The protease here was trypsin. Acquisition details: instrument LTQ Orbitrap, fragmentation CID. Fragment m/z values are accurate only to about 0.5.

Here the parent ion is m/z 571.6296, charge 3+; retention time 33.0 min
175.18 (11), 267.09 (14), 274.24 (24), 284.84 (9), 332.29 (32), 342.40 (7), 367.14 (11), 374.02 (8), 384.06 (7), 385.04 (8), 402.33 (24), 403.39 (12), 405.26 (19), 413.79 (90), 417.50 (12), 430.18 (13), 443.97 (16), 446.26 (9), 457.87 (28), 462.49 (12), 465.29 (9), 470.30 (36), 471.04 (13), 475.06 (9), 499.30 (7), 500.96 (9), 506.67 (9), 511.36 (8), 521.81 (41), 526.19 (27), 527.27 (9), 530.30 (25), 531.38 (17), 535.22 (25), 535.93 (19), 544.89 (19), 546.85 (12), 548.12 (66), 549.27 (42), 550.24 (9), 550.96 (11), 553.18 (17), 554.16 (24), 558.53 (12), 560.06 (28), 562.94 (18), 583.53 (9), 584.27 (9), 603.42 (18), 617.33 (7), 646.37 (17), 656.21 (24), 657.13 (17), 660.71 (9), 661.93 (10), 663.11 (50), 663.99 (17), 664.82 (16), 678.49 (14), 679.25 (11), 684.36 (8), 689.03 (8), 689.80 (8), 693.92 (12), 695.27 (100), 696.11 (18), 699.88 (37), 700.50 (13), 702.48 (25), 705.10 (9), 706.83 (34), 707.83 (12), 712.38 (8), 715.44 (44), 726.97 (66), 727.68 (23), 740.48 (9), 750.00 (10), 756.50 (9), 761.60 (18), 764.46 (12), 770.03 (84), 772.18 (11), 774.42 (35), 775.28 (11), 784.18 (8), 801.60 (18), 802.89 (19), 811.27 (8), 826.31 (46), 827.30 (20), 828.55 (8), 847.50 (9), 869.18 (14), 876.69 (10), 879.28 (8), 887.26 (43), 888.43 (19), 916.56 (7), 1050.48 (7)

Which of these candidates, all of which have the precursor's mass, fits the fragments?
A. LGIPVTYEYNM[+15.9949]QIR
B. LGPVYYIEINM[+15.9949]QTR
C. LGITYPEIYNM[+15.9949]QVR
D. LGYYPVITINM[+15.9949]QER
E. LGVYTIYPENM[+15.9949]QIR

Answer: C
The counts of b and y ions that match are 5 for A, 6 for B, 19 for C, 4 for D and 4 for E.

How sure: 99%
Assignments:
- y(1), 175.18
- y(2), 274.24
- y(3), 402.33
- y(5), 663.11
- y(5)++, 332.29
- y(6), 826.31
- y(6)++, 413.79
- y(7)++, 470.30
- y(9)++, 583.53
- y(11)++, 715.44
- b(5), 548.12
- b(7), 774.42
- b(8), 887.26
- b(9), 1050.48
- b(13)++, 770.03
- y(3)-H2O, 384.06
- b(4)-H2O, 367.14
- a(6), 617.33
- y(5) isotope, 663.99
- b(7) isotope, 775.28
- y(6) isotope, 827.30
- b(8) isotope, 888.43